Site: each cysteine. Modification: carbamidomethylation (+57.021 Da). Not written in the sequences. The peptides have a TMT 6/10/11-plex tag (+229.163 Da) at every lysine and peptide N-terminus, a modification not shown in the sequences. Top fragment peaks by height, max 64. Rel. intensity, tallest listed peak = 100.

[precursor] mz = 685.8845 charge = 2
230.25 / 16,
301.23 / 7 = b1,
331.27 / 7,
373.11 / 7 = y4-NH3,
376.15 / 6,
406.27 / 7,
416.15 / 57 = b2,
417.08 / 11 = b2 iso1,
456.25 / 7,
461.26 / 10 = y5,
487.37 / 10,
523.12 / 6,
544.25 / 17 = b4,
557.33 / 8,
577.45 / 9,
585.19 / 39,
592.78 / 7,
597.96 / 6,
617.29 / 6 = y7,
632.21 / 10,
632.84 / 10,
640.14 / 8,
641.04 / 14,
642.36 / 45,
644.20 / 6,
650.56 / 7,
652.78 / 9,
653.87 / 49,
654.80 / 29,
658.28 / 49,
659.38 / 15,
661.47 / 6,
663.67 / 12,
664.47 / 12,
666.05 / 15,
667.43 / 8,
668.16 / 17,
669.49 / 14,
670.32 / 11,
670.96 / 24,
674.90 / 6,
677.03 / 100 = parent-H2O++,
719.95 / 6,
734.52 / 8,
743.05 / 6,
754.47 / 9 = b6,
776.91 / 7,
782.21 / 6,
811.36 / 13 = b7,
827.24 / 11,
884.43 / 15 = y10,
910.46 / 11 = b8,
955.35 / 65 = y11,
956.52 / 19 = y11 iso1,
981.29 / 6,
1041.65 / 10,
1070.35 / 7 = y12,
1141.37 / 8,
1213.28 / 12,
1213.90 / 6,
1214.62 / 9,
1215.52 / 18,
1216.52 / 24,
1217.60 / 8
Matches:
1) ADAGPLGVAGSAR 99%
Chemical formula: C55[13C]4H100N17[15N]O19 | Bond coverage: 7 of 12 | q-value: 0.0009 | Measured neutral mass: 1369.754 Da | Order not fixed by the main ion series: P5-L6, A9-R13

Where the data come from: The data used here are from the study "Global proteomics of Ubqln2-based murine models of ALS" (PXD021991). Organisms in this study: Homo sapiens and Mus musculus. The study asks how loss or mutation of the proteasome shuttle UBQLN2, linked to familial ALS/FTD, changes the proteome of mouse neural tissue. This dataset is one TMT10-plex of hippocampus from Ubqln2 knockout and wild-type littermate male mice. It was split into 12 high-pH reversed-phase fractions, each analysed by SPS-MS3. Sample details: material: hippocampus; tmt channels: Ubqln2 knockout and wild type littermates mixed; method: TMT10-plex SPS-MS3, Orbitrap Fusion; fraction: 1. Digest: trypsin. Note that fragmentation was by CID. Fragment tolerance: 0.5 m/z.